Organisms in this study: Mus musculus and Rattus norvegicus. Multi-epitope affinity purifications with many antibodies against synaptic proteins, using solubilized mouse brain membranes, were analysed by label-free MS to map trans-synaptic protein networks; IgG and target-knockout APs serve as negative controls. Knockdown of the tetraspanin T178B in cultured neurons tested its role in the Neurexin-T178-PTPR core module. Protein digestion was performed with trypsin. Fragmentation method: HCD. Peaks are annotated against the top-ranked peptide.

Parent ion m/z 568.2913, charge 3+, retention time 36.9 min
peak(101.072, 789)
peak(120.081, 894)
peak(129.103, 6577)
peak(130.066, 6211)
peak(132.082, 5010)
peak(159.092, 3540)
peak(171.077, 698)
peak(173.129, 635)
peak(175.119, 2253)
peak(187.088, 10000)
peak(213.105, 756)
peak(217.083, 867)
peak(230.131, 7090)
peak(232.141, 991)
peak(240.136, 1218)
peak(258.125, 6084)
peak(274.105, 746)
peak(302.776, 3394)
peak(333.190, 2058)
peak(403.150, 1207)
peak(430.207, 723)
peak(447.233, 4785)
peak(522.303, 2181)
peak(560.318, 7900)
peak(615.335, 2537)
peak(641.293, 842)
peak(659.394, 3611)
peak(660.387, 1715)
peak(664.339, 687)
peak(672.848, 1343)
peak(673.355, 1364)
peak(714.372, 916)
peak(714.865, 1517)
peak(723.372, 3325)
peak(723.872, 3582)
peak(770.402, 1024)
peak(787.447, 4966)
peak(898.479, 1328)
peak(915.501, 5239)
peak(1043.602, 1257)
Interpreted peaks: y1 175.119 | y2 232.141 | y3 333.190 | y4 447.233 | y5 560.318 | y7 787.447 | y8 915.501 | y9 1043.602 | y9 2+ 522.303 | y11 2+ 615.335 | y12 2+ 672.848 | y13 2+ 723.372 | b2 258.125 | y4-NH3 430.207 | y8-NH3 898.479 | y12-NH3 2+ 664.339 | y13-H2O 2+ 714.372 | y13-NH3 2+ 714.865 | a2 230.131 | int(TD) 217.083 | int(TDG) 274.105 | int(TDGE) 403.150 | immonium Q 101.072 | immonium W 159.092 | y12 2+ 13C 673.355 | y13 2+ 13C 723.872
Candidates: {"AWTDGEKQQVLNTGR": "99%"}
PTMs: none
Calculated mass: 1701.8434 Da
Cleavages seen: 11 of 14
Neutral mass: 1701.852 Da